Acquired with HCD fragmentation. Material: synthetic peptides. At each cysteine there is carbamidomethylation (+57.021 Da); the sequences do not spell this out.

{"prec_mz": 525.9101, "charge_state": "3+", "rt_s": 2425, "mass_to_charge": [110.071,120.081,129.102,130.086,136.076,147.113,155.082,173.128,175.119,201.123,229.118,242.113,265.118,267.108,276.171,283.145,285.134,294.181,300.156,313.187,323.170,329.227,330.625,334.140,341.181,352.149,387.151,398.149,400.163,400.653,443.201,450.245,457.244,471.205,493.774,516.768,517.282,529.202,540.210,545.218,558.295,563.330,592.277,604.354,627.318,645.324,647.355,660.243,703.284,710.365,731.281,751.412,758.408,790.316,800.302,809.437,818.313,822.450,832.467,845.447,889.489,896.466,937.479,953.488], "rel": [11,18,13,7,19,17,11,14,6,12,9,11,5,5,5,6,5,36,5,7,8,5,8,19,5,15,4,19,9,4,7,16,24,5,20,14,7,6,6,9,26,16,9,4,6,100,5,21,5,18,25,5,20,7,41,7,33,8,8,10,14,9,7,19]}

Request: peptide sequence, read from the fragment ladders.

The precursor has m/z 525.9101 and charge 3+, which gives a neutral mass of 1574.708 Da.

Reading the y ions from the C-terminus, with water plus a proton (19.018) as the start:
y1 147.113: +128.095 = K
y2 294.181: +147.068 = F
y3 457.244: +163.063 = Y
y4 558.295: +101.051 = T
y5 645.324: +87.029 = S
y6 758.408: +113.084 = L/I
y7 845.447: +87.039 = S
Step from the final y ion to the whole peptide (MH+): 730.27 = an unresolved gap

b ladder (N-terminus first), start = proton (1.007):
b(n) 398.149: +397.142 = an unresolved gap
b(n) 545.218: +147.069 = F
b(n) 660.243: +115.025 = D
b(n) 731.281: +71.038 = A
b(n) 818.313: +87.032 = S

Together the steps give [397.142 Da]FDASLSTYFK, with each open stretch written as its mass. Read L as L or I.

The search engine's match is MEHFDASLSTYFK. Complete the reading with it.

- MEH: calculated 397.142, observed 397.142
The whole peptide comes to 1574.708 Da, against 1574.708 measured.

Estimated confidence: almost certain
Matched peaks: {"147.113": "y1 +K", "294.181": "y2 +F", "457.244": "y3 +Y", "558.295": "y4 +T", "645.324": "y5 +S", "758.408": "y6 +L", "845.447": "y7 +S", "398.149": "b3 +MEH", "545.218": "b4 +F", "660.243": "b5 +D", "330.625": "b5^2", "731.281": "b6 +A", "818.313": "b7 +S", "129.102": "y1-H2O", "130.086": "y1-NH3", "276.171": "y2-H2O", "627.318": "y5-H2O", "800.302": "b7-H2O", "400.653": "b7-H2O^2", "703.284": "a6", "790.316": "a7", "173.128": "internal SL-CO", "201.123": "internal SL", "265.118": "internal TY", "267.108": "internal EH", "285.134": "internal HF", "334.140": "internal FDA", "352.149": "internal STY", "400.163": "internal HFD", "529.202": "internal EHFD", "110.071": "immonium H", "120.081": "immonium F", "136.076": "immonium Y"}